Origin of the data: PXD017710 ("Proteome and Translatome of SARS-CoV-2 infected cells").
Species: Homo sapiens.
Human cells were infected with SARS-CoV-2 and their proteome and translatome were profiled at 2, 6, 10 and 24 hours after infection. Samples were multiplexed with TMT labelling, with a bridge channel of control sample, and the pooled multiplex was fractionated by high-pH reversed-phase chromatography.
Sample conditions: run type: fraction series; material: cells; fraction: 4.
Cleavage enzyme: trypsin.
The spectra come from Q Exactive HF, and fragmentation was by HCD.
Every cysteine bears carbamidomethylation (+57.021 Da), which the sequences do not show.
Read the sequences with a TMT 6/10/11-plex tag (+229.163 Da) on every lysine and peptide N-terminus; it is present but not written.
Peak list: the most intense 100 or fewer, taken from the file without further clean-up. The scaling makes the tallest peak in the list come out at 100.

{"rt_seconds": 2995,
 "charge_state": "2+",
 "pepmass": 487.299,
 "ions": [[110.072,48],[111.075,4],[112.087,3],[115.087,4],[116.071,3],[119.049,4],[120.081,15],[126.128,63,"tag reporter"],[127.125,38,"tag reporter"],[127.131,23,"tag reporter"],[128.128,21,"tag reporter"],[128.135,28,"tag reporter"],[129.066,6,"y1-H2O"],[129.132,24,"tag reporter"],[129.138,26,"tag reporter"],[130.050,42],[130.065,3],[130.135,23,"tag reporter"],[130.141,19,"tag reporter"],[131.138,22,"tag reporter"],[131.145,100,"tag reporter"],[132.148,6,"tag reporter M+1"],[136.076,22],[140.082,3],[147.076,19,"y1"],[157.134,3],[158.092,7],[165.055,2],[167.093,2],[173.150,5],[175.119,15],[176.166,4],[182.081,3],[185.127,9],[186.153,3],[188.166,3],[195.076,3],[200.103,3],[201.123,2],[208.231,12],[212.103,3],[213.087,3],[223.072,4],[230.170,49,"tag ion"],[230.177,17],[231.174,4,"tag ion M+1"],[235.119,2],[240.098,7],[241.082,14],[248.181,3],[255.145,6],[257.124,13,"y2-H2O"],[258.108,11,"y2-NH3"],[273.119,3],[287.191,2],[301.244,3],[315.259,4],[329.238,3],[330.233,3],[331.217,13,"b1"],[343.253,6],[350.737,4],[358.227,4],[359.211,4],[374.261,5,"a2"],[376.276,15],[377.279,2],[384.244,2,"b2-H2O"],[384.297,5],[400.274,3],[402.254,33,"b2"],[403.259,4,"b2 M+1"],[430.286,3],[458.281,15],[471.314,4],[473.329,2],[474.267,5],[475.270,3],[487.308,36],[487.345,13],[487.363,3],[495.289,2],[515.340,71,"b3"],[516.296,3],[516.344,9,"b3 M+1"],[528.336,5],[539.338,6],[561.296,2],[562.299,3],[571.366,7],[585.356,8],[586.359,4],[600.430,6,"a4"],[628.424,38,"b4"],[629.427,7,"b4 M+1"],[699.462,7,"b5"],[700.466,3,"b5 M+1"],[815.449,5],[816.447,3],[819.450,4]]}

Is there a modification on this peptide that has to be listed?
No, none.

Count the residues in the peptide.
7 amino acid residues.

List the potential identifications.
{"TALLAQQ": "very likely"}

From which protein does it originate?
Leucine-rich repeat flightless-interacting protein 2 (LRRFIP2, Q9Y608), residues 715 to 721.